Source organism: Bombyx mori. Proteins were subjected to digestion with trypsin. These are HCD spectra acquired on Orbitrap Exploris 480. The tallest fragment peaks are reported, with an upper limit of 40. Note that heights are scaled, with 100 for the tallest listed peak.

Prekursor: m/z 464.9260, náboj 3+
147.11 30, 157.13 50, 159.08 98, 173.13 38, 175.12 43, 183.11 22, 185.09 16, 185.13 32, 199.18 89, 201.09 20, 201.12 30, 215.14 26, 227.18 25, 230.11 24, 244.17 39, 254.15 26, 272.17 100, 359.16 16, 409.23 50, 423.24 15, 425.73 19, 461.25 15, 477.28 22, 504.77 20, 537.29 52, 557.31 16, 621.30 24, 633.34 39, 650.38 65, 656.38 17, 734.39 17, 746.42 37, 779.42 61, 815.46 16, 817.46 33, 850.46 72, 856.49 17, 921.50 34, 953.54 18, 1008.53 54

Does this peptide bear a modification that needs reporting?
None.

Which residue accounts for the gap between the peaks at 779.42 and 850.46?
Gap 71.04: alanine (A), residue mass 71.04.

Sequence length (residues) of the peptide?
The peptide is 13 residues long.

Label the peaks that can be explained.
int(AI-CO) = 157.13 | b2 = 159.08 | int(LS-CO) = 173.13 | y1 = 175.12 | int(LS-H2O) = 183.11 | int(AI) = 185.13 | int(IL-CO) = 199.18 | int(AE) = 201.09 | int(LS) = 201.12 | int(IL) = 227.18 | int(SAA) = 230.11 | a3 = 244.17 | b3-H2O = 254.15 | y2 = 272.17 | int(SAAE) = 359.16 | y3 = 409.23 | y7 2+ = 425.73 | y8 2+ = 461.25 | y9 2+ = 504.77 | y4 = 537.29 | y5 = 650.38 | y6 = 779.42 | y7 = 850.46 | y8 = 921.50 | y9 = 1008.53

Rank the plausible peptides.
SAILSAAELQHPR [99%]

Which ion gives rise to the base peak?
The identity of the m/z 272.17 peak is y2: the last 2 residues (PR), charge 1+.

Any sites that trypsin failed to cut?
Count: 0.

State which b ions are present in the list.
b2.